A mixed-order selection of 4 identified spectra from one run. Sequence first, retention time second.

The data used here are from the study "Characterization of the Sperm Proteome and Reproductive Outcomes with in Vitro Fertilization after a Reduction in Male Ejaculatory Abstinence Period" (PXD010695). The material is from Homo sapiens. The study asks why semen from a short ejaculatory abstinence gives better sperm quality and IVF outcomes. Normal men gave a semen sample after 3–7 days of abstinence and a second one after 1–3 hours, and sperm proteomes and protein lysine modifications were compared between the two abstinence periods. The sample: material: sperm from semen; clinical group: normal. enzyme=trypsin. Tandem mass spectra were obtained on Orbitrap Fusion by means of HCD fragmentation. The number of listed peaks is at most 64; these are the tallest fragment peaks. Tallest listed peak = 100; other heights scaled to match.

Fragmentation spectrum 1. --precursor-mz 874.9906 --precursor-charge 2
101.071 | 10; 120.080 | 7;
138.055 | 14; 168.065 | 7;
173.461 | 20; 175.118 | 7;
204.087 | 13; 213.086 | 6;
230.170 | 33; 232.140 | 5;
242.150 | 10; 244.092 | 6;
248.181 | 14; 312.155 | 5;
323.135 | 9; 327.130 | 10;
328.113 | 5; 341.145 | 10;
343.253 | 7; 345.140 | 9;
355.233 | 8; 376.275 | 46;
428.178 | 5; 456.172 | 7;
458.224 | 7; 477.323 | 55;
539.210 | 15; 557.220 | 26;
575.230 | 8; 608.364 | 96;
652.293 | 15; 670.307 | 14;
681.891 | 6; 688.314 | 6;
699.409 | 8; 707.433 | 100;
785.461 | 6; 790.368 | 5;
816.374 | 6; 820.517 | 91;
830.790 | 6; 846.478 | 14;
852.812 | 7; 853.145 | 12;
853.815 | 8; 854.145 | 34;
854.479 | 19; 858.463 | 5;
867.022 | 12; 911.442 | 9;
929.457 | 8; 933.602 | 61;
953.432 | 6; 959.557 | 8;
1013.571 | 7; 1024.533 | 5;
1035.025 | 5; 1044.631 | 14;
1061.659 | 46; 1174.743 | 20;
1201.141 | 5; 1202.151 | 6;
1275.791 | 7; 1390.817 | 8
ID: ETQDTLQLLVMTK(tmt)
Confidence in the match: secure
Identified fragments:
Q immonium	101.071
b2-H2O	213.086
whole tag	230.170
LQ internal	242.150
QD internal	244.092
TQD-H2O internal	327.130
b3-H2O	341.145
TQD internal	345.140
LQL internal	355.233
y1	376.275
b4-H2O	456.172
QDTL internal	458.224
y2	477.323
b5-H2O	557.220
b5	575.230
y3	608.364
b6-H2O	670.307
b6	688.314
y4	707.433
b7	816.374
y5	820.517
b8-H2O	911.442
b8	929.457
y6	933.602
b9-H2O	1024.533
y7-NH3	1044.631
y7	1061.659
y8	1174.743
y9	1275.791
y10	1390.817
RT: 31.6 min

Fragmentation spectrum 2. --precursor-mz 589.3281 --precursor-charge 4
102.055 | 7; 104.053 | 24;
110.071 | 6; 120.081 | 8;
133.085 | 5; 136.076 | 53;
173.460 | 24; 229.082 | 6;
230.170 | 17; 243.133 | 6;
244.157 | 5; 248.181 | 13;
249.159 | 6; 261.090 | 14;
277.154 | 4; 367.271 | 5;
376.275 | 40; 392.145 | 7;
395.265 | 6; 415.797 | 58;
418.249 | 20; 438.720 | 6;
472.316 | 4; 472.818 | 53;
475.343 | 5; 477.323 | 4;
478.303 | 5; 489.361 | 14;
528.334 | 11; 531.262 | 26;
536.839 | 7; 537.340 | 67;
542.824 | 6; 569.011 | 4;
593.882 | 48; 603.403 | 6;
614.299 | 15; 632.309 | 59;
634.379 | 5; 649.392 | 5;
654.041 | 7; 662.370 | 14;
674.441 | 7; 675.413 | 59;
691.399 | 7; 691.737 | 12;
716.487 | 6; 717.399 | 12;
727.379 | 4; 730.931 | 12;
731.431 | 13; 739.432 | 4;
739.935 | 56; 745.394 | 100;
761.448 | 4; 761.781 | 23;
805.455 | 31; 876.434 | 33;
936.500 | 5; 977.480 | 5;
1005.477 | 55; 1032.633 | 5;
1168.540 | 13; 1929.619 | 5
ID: (tmt)-GEDTLMEYLENPK(tmt)K(tmt)
Confidence in the match: secure
Identified fragments:
E immonium	102.055
M immonium	104.053
Y immonium	136.076
whole tag	230.170
LE internal	243.133
YL-CO internal	249.159
ME internal	261.090
YL internal	277.154
y2++	367.271
y1	376.275
y3++	415.797
y4++	472.818
y5-H2O++	528.334
b3	531.262
y5++	537.340
y6++	593.882
b4-H2O	614.299
b4	632.309
y7++	675.413
a5	717.399
b5-H2O	727.379
y8-H2O++	730.931
y8-H2O++ M+1	731.431
y8++	739.935
b5	745.394
y9++	805.455
b6	876.434
a7	977.480
b7	1005.477
b8	1168.540
RT: 30.6 min

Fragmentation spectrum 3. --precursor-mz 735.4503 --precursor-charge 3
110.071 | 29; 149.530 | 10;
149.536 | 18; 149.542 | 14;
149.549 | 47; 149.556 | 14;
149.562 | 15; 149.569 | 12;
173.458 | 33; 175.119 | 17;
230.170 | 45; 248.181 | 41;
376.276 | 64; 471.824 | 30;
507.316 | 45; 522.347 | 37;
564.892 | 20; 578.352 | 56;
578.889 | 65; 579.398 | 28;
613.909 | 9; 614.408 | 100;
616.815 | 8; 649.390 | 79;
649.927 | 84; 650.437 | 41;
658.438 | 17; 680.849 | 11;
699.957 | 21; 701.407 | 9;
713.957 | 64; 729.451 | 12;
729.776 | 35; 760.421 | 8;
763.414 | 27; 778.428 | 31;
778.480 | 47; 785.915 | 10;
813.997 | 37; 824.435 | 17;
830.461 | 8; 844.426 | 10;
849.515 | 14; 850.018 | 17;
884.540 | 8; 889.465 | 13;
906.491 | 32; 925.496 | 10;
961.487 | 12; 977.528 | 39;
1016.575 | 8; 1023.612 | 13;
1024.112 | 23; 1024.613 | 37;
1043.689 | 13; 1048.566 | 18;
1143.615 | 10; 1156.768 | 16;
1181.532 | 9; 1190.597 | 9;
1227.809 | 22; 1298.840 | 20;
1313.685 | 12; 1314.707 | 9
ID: (tmt)-LK(tmt)LETLAAQEAAMK(tmt)
Confidence in the match: secure
Identified fragments:
whole tag	230.170
y1	376.276
b4++	471.824
y2	507.316
b5++	522.347
y3	578.352
b6++	578.889
b7++	614.408
y4	649.390
b8++	649.927
b9++	713.957
parent-H2O+++	729.451
parent-NH3+++	729.776
y5-H2O	760.421
y5	778.428
b10++	778.480
b11++	813.997
b12++	849.515
b12++ M+1	850.018
y6-NH3	889.465
y6	906.491
y7	977.528
b5	1043.689
y8	1048.566
b6	1156.768
b7	1227.809
b8	1298.840
RT: 28.3 min

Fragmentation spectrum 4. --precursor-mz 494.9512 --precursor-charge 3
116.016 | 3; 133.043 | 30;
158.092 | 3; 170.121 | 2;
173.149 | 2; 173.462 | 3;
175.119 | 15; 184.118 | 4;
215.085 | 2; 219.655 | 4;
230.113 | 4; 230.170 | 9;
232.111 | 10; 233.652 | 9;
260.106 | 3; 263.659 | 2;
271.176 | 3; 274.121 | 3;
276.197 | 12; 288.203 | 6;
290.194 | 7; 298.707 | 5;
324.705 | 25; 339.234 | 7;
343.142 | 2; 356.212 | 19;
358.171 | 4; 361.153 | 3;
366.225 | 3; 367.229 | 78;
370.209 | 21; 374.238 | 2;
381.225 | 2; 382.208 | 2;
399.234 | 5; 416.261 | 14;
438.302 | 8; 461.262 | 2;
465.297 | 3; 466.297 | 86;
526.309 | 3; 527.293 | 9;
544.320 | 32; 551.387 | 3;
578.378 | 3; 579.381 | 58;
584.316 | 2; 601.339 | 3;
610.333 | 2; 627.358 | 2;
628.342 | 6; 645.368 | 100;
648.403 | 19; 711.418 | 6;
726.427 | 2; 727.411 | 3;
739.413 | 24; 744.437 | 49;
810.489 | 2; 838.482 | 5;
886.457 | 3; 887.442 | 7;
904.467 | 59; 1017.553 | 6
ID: (tmt)-HVLC(cam)VTQQLR
Confidence in the match: secure
Identified fragments:
C(cam) immonium	133.043
y1-NH3	158.092
y1	175.119
b1++	184.118
TQ internal	230.113
whole tag	230.170
C(cam)V-CO internal	232.111
b2++	233.652
C(cam)V internal	260.106
y2-NH3	271.176
LC(cam) internal	274.121
y2	288.203
b3++	290.194
a1	339.234
C(cam)VT-H2O internal	343.142
TQQ internal	358.171
C(cam)VT internal	361.153
b1	367.229
b4++	370.209
y3-NH3	399.234
y3	416.261
a2	438.302
b6-H2O++	461.262
b2	466.297
y4-H2O	526.309
y4-NH3	527.293
y4	544.320
a3	551.387
b3	579.381
y5-H2O	627.358
y5-NH3	628.342
y5	645.368
a4	711.418
y6-H2O	726.427
y6-NH3	727.411
b4	739.413
y6	744.437
a5	810.489
b5	838.482
y7-H2O	886.457
y7-NH3	887.442
y7	904.467
y8	1017.553
RT: 18.1 min